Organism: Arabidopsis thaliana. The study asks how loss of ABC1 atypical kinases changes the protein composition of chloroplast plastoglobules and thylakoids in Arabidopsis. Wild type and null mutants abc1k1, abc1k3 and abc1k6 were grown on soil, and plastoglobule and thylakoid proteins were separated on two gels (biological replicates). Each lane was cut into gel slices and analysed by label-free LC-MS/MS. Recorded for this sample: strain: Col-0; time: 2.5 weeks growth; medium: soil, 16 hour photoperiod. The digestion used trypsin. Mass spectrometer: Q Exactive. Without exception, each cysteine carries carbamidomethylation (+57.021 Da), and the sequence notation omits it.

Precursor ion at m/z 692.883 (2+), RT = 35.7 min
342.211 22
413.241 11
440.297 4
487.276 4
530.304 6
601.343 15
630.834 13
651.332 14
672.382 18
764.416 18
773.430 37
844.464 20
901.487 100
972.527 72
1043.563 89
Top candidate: DLIAAGATAANQLR (confident)
Elemental formula: C58H101N19O20 | Measured neutral mass: 1383.751 Da | Order not fixed by the main ion series: D1-I3, N11-R14
Ions assigned:
530.304: y4
601.343: y5
672.382: y6
773.430: y7
844.464: y8
901.487: y9
972.527: y10
1043.563: y11
413.241: b4